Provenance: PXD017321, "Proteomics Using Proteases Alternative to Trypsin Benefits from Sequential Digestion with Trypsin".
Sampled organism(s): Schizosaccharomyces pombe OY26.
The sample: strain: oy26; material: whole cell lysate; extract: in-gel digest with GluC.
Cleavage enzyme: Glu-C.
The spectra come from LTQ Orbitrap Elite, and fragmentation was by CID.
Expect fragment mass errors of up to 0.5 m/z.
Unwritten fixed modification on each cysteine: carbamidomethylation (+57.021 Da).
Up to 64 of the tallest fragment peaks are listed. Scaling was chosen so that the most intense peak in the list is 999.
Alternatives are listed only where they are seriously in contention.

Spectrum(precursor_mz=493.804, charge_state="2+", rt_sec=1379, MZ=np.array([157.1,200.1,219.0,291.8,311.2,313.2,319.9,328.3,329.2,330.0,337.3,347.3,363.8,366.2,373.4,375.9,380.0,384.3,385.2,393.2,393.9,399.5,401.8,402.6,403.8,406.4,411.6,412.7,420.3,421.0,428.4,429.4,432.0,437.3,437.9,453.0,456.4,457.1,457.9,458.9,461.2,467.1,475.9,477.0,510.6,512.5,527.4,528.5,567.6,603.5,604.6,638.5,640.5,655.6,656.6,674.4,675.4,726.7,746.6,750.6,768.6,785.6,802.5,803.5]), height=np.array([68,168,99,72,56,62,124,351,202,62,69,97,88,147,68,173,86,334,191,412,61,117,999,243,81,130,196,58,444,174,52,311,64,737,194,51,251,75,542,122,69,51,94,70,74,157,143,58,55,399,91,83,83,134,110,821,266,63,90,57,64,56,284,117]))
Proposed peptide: LAKAKKQAE
Estimated probability: 99%
Modifications: none | Elemental formula: C43H79N13O13 | Monoisotopic mass: 985.5920 Da | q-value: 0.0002 | Protein's organism: Schizosaccharomyces pombe
Explained peaks:
m/z 157.1: a2
m/z 219.0: y2
m/z 313.2: b3
m/z 347.3: y3
m/z 366.2: b4-H2O
m/z 384.3: b4
m/z 401.8: y7++
m/z 420.3: b8++
m/z 437.3: y8++
m/z 512.5: b5
m/z 603.5: y5
m/z 604.6: y5 iso1
m/z 640.5: b6
m/z 674.4: y6
m/z 675.4: y6 iso1
m/z 750.6: b7-H2O
m/z 768.6: b7
m/z 785.6: y7-NH3
m/z 802.5: y7
m/z 803.5: y7 iso1